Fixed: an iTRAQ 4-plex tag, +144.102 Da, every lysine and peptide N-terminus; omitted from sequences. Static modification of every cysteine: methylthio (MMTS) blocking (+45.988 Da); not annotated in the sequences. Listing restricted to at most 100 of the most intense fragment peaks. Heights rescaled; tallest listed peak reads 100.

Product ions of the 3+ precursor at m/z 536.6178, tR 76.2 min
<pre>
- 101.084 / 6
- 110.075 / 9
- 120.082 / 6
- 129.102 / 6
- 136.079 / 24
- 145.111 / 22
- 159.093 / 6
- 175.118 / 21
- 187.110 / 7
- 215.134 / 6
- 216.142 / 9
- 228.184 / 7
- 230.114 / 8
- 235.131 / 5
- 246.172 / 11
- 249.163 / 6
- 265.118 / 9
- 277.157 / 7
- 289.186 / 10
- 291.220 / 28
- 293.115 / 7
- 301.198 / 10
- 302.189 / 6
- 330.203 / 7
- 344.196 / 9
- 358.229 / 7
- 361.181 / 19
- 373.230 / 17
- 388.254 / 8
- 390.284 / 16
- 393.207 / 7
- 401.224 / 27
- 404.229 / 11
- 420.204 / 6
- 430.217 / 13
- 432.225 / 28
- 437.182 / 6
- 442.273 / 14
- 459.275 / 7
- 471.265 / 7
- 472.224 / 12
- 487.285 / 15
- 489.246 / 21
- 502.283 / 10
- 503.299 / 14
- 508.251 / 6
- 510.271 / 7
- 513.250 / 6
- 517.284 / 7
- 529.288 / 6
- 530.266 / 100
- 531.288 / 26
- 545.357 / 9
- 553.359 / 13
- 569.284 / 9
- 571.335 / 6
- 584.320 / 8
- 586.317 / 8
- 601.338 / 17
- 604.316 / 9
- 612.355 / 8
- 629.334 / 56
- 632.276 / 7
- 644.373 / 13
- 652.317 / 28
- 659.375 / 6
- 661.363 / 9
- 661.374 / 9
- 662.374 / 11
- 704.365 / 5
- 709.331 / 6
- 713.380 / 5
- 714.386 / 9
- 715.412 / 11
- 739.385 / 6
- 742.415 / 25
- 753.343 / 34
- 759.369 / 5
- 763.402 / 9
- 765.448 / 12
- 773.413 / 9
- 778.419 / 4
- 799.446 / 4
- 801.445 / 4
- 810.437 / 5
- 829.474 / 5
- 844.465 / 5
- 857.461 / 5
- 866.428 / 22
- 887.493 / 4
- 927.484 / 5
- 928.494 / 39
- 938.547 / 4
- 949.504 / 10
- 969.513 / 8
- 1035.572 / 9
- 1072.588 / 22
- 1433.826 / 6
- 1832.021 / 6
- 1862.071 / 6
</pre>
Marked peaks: 175.12 -> y1, 302.19 -> a2, 361.18 -> y3, 373.23 -> a3, 401.22 -> b3, 530.27 -> b4, 601.34 -> a5, 604.32 -> y10++, 629.33 -> b5, 742.42 -> b6, 753.34 -> y6, 866.43 -> y7
Interpretation: QGAEVLLTYQGER
Estimated confidence: near certain, 99%
Close rivals: -
Error: -7.5 ppm | Matched intensity: 29% | Bonds covered: 7 of 12 | Neutral mass: 1606.832 Da | Order not fixed by the main ion series: Q1-A3, T8-Q10, G11-E12

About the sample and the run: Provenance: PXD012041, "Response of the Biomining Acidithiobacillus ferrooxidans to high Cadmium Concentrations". The specimen is from Acidithiobacillus ferrooxidans ATCC 53993. Recorded for this sample: strain: ATCC 53993; material: cells; itraq mix: control (114), adapted to 100 mM CdSO4 (115), 60 min shock in 75 mM CdSO4 (116). Proteolytic enzyme: trypsin. Analysis was carried out on TripleTOF 5600.